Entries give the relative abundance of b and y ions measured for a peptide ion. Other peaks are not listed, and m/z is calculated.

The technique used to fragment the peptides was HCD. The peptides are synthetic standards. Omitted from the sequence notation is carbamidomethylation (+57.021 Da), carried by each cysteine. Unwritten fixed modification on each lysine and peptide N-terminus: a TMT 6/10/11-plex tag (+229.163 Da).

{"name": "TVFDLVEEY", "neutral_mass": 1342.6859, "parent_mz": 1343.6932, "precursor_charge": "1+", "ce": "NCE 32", "data": {"331.218": [13, "b1"], "430.286": [18, "b2"], "577.355": [12, "b3"], "692.382": [100, "b4"], "805.466": [58, "b5"], "904.534": [41, "b6"], "1033.577": [31, "b7"], "1162.619": [22, "b8"]}}

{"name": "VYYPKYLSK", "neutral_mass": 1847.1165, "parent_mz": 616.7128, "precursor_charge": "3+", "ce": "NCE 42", "data": {"329.239": [100, "b1"], "376.276": [48, "y1"], "463.308": [51, "y2"], "492.302": [84, "b2"], "548.860": [6, "y5²⁺"], "555.342": [14, "b5²⁺"], "576.392": [33, "y3"], "597.387": [68, "y6²⁺"], "636.873": [14, "b6²⁺"], "655.365": [42, "b3"], "678.918": [20, "y7²⁺"], "693.415": [6, "b7²⁺"], "736.931": [2, "b8²⁺"], "739.455": [34, "y4"], "760.450": [16, "y8²⁺"], "1096.713": [2, "y5"], "1193.766": [12, "y6"], "1356.829": [2, "y7"]}}

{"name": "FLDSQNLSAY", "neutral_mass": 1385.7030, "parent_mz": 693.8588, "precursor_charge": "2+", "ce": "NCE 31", "data": {"182.081": [24, "y1"], "253.118": [12, "y2"], "340.150": [3, "y3"], "377.239": [5, "b1"], "490.323": [12, "b2"], "605.350": [43, "b3"], "692.382": [22, "b4"], "820.440": [62, "b5"], "934.483": [100, "b6"], "1047.567": [23, "b7"], "1134.599": [12, "b8"], "1205.636": [2, "b9"]}}

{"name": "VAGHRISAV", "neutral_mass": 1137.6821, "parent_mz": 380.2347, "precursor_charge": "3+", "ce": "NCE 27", "data": {"118.086": [28, "y1"], "189.123": [7, "y2"], "276.155": [1, "y3"], "297.682": [2, "b4²⁺"], "329.239": [5, "b1"], "341.703": [4, "y6²⁺"], "375.732": [23, "b5²⁺"], "400.276": [4, "b2"], "432.274": [6, "b6²⁺"], "457.297": [11, "b3"], "475.790": [63, "b7²⁺"], "511.309": [100, "b8²⁺"], "545.341": [6, "y5"], "594.356": [1, "b4"], "682.399": [2, "y6"]}}

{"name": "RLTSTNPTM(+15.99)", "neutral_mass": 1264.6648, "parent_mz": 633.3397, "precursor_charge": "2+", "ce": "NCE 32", "data": {"166.053": [27, "y1"], "267.101": [15, "y2"], "364.154": [47, "y3"], "386.271": [6, "b1"], "394.745": [4, "b5²⁺"], "451.766": [55, "b6²⁺"], "478.197": [3, "y4"], "499.355": [2, "b2"], "500.293": [40, "b7²⁺"], "550.817": [67, "b8²⁺"], "687.435": [3, "b4"], "788.483": [7, "b5"], "902.526": [100, "b6"], "1100.626": [9, "b8"]}}

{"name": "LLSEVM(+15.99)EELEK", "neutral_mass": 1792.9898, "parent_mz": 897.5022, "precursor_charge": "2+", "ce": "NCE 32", "data": {"343.254": [100, "b1"], "376.276": [79, "y1"], "456.338": [78, "b2"], "505.318": [36, "y2"], "543.370": [33, "b3"], "618.402": [38, "y3"], "672.413": [69, "b4"], "747.445": [29, "y4"], "771.481": [52, "b5"], "876.488": [29, "y5"], "918.517": [8, "b6"], "1023.523": [15, "y6"], "1047.559": [10, "b7"], "1122.591": [14, "y7"], "1176.602": [15, "b8"], "1251.634": [8, "y8"], "1289.686": [10, "b9"], "1338.666": [24, "y9"], "1418.729": [17, "b10"], "1451.750": [23, "y10"]}}